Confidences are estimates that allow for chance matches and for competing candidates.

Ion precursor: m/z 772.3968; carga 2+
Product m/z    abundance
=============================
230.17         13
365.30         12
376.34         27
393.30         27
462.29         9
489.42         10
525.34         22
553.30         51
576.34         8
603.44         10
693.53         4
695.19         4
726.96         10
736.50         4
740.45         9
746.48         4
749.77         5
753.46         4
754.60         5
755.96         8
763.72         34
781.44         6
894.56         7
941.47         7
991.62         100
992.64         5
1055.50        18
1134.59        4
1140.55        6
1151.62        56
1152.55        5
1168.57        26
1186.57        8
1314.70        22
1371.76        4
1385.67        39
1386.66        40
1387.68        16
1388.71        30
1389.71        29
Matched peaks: 376.34 is y1; 489.42 is y2; 603.44 is y3; 894.56 is y5; 991.62 is y6; 1151.62 is y7; 576.34 is y7^2+; 393.30 is b1; 553.30 is b2; 781.44 is b4; 941.47 is b5; 1055.50 is b6; 1168.57 is b7; 746.48 is y4-17; 1134.59 is y7-17; 365.30 is a1; 525.34 is a2; 753.46 is a4; 1140.55 is a7; 763.72 is parent-18^2+; 992.64 is y6 13C; 1152.55 is y7 13C
Putative IDs: {"[TMT6plex]-YC[Carbamidomethyl]PMC[Carbamidomethyl]NIK[TMT6plex]": "99%"}
Chemical formula: C61[13C]8H112N14[15N]2O17S3
Monoisotopic mass: 1542.7763 Da
Error: +1.8 ppm
Intensity explained: 64%
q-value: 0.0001
Protein: Polycomb group RING finger protein 1 (PCGF1, Q9BSM1)

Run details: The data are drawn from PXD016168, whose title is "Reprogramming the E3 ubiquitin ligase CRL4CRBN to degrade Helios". Biological source: Homo sapiens. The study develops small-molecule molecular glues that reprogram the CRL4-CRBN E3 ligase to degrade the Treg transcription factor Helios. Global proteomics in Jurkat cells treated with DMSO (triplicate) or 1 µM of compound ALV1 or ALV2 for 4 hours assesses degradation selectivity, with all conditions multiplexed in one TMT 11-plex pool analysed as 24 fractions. The sample: run type: fraction series; strain: Jurkat; material: cells; health: T-cell acute lymphoblastic leukemia cell line; time: 4 hours; tmt channels: vehicle (DMSO) x3, ALV1 1 µM, ALV2 1 µM; fraction: 8. Digestion: trypsin. These are CID spectra acquired on Orbitrap Fusion Lumos. The fragment scans are low resolution (about ±0.5 m/z).